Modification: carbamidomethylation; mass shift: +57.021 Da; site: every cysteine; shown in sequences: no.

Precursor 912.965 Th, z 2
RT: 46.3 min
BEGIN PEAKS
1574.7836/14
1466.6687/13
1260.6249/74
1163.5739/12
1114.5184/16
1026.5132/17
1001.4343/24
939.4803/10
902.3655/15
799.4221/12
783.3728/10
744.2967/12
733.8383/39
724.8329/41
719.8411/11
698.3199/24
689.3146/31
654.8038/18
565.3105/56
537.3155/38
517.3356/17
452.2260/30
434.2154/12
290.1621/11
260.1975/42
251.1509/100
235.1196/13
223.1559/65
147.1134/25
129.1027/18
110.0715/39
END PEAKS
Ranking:
* HLSNLPHSGYSDSAVLK, 99%
Modifications: none | Bond coverage: 11 of 16 | Protein: Matrin-3 (MATR3, P43243) | Residues: 499-515 | Order not shown by the fragments: H1-L2, S3-N4, G9-D12
What each peak is: 147.11 (y_1) | 260.20 (y_2) | 517.34 (y_5) | 939.48 (y_9) | 1026.51 (y_10) | 1163.57 (y_11) | 1260.62 (y_12) | 1574.78 (y_15) | 251.15 (b_2) | 452.23 (b_4) | 565.31 (b_5) | 799.42 (b_7) | 654.80 (b_12++) | 698.32 (b_13++) | 1466.67 (b_14) | 733.84 (b_14++) | 783.37 (b_15++) | 129.10 (y_1-H2O) | 434.22 (b_4-H2O) | 689.31 (b_13-H2O++) | 724.83 (b_14-H2O++) | 223.16 (a_2) | 537.32 (a_5) | 235.12 (PH internal) | 110.07 (imm. H)

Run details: The specimen is from Homo sapiens. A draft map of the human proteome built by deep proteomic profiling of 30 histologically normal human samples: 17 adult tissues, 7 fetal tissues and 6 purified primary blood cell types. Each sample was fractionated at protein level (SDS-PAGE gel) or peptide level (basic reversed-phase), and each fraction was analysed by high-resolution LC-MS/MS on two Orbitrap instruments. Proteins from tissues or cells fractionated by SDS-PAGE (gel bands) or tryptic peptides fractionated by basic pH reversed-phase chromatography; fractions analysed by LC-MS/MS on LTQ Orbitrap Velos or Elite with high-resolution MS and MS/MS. Experimental condition: clinical group: histologically normal; time: fetal; material: placenta; extract: basic reversed-phase peptide fractionation; method: basic reversed-phase fractionation, LTQ Orbitrap Elite; fraction: 09. The technique used to fragment the peptides was HCD.